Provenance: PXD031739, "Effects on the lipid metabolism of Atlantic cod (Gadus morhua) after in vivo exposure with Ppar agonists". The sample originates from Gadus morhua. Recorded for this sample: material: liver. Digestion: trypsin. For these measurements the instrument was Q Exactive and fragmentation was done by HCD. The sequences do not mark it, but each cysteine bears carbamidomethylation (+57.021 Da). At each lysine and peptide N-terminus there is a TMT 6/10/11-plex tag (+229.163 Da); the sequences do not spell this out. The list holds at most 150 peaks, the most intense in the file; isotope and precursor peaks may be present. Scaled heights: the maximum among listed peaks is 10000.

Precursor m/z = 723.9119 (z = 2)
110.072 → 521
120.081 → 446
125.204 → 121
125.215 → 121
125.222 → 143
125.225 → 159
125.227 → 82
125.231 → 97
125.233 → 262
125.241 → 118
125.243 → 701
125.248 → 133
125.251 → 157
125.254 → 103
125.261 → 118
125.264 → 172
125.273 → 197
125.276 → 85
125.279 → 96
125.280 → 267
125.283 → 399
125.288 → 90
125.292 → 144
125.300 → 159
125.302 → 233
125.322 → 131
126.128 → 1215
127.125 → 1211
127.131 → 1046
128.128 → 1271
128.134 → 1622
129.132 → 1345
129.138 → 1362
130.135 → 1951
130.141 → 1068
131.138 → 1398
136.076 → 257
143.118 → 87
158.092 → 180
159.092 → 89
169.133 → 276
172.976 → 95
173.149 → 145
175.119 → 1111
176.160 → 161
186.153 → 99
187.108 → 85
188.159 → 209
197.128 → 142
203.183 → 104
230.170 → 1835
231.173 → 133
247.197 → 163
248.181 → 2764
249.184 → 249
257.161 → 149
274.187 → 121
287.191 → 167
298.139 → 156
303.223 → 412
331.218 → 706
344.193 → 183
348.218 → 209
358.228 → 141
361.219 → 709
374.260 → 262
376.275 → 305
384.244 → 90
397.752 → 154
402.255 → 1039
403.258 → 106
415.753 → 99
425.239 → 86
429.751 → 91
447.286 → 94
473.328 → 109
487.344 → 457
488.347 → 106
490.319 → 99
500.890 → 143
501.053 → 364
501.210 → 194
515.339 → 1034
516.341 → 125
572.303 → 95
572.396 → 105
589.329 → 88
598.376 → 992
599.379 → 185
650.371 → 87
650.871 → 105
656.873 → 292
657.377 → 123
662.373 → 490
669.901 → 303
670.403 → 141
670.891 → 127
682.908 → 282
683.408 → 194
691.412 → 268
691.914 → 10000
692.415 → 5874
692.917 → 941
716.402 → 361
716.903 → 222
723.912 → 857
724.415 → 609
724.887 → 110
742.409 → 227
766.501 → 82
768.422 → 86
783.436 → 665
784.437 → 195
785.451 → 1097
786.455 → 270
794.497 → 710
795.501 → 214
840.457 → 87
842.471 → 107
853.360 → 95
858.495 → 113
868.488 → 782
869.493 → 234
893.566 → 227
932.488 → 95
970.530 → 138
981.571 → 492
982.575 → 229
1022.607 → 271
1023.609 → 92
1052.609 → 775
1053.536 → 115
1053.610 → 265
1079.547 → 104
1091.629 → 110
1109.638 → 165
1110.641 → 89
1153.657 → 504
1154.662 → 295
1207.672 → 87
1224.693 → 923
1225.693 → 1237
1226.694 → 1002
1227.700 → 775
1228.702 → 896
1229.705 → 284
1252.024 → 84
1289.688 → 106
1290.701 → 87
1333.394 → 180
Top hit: TALM[Oxidation]PVVESVR
Match probability: 0.99
Chemical formula: C60[13C]4H112N15[15N]O19S; Calculated monoisotopic mass: 1445.8115 Da; Error: -1.5 ppm; Explained intensity: 67%; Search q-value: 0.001; Residues the ladder does not order: P5-V6, V7-E8
Peak identities: 175.119 (y1), 274.187 (y2), 361.219 (y3), 589.329 (y5), 785.451 (y7), 932.488 (y8), 331.218 (b1), 402.255 (b2), 515.339 (b3), 662.373 (b4), 858.495 (b6), 158.092 (y1-NH3), 257.161 (y2-NH3), 344.193 (y3-NH3), 572.303 (y5-NH3), 768.422 (y7-NH3), 868.488 (y8-CH4SO), 981.571 (y9-CH4SO), 1052.609 (y10-CH4SO), 384.244 (b2-H2O), 598.376 (b4-CH4SO), 794.497 (b6-CH4SO), 893.566 (b7-CH4SO), 1022.607 (b8-CH4SO), 1109.638 (b9-CH4SO), 303.223 (a1), 374.260 (a2), 487.344 (a3), 691.914 (prec-CH4SO 2+), 723.912 (prec 2+), 230.170 (whole tag), 126.128 (reporter), 127.125 (reporter), 127.131 (reporter), 128.128 (reporter), 128.134 (reporter), 129.132 (reporter), 129.138 (reporter), 130.135 (reporter), 130.141 (reporter), 131.138 (reporter), 231.173 (whole tag iso1), 403.258 (b2 iso1), 488.347 (a3 iso1), 516.341 (b3 iso1), 599.379 (b4-CH4SO iso1), 692.415 (prec-CH4SO 2+ iso1), 692.917 (prec-CH4SO 2+ iso2), 724.415 (prec 2+ iso1), 786.455 (y7 iso1), 795.501 (b6-CH4SO iso1), 869.493 (y8-CH4SO iso1), 982.575 (y9-CH4SO iso1), 1023.609 (b8-CH4SO iso1), 1053.610 (y10-CH4SO iso1), 1110.641 (b9-CH4SO iso1)